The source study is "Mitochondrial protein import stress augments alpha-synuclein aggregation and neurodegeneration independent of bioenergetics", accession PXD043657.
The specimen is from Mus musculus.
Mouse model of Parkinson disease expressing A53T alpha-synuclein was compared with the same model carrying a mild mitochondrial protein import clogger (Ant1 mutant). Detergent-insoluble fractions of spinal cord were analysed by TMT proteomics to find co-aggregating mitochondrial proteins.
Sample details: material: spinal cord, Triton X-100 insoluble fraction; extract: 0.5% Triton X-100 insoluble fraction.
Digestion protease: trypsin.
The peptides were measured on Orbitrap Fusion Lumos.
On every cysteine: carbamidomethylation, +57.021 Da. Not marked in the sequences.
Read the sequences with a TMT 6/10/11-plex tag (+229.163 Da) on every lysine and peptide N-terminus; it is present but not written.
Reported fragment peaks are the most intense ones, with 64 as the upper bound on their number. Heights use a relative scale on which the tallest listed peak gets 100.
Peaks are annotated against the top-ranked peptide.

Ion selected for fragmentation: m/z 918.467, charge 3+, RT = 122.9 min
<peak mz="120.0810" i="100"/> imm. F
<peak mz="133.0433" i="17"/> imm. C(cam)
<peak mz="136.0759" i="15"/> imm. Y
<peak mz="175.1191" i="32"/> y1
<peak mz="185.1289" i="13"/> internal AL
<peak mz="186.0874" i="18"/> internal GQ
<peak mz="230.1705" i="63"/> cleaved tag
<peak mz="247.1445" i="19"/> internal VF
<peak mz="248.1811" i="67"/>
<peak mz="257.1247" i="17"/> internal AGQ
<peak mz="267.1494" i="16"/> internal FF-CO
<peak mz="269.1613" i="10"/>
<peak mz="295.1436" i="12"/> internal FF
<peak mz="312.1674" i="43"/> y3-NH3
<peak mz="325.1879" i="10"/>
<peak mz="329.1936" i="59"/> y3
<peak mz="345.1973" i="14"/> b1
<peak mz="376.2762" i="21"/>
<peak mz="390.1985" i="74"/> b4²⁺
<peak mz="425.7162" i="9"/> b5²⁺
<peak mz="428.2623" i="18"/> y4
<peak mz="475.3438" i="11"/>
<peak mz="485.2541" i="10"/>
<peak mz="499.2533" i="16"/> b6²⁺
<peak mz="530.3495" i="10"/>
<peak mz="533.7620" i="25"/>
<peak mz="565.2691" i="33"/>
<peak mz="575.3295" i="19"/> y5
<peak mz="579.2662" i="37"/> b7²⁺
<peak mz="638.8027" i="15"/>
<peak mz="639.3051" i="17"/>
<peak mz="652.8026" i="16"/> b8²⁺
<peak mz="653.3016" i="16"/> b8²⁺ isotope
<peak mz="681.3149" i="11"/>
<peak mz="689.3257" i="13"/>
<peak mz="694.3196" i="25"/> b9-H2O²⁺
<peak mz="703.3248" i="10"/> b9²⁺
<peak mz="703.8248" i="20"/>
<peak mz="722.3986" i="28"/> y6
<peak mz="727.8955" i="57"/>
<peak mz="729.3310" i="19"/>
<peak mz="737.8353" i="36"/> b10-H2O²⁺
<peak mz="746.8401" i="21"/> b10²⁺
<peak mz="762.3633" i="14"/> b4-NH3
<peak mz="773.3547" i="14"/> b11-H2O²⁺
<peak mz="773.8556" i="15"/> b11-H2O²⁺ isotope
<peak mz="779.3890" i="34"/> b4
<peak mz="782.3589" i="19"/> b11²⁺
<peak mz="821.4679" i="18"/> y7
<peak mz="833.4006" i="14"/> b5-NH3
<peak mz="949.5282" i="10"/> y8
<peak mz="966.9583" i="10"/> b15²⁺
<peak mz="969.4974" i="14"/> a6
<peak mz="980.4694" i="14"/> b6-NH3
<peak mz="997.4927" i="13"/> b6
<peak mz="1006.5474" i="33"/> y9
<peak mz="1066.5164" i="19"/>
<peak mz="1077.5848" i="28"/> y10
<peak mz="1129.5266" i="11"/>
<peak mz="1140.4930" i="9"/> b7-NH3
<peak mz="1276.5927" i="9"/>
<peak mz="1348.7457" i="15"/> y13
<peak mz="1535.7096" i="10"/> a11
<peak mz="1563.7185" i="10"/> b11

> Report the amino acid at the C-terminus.
R, that is, arginine.

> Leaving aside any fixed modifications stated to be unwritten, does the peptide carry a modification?
No, none.

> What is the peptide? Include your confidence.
{"DRYDAFCFTSALAGQVFFVPGR": "confident, 99%"}

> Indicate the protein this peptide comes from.
Hyaluronan and proteoglycan link protein 2 (Hapln2, Q9ESM3), residues 235 to 256.